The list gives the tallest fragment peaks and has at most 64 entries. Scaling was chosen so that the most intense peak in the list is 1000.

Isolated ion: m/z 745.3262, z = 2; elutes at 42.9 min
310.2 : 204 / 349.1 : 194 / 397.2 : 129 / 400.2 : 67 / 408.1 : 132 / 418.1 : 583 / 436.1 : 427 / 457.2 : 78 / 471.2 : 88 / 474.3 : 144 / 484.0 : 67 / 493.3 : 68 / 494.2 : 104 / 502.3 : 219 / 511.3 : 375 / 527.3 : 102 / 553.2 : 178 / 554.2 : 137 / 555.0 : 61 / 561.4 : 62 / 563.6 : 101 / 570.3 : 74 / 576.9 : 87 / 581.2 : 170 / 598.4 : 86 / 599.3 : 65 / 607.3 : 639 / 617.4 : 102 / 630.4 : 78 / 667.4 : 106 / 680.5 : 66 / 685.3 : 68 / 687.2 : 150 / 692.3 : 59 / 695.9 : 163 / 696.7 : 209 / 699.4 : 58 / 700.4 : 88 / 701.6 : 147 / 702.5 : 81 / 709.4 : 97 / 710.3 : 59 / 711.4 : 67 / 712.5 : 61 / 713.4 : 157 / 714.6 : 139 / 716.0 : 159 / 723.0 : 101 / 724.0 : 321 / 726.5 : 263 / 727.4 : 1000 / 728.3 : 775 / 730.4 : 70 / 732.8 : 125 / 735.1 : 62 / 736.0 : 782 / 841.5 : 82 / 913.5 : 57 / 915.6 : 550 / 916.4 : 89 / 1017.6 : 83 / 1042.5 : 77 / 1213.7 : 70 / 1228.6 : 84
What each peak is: -
Peptide call: unidentified
Neutral mass: 1488.638 Da

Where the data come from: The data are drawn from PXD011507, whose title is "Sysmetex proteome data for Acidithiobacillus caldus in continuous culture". Sample source (organism): Acidithiobacillus caldus. Reference proteome of the acidophilic sulfur-oxidising bacterium Acidithiobacillus caldus grown axenically in continuous culture, part of a biomining project studying planktonic and biofilm cells of single and mixed acidophile cultures on chalcopyrite. For digestion, trypsin was used. The instrument was LTQ Orbitrap Elite, and the fragmentation method was CID. Fragment tolerance: 0.5 m/z.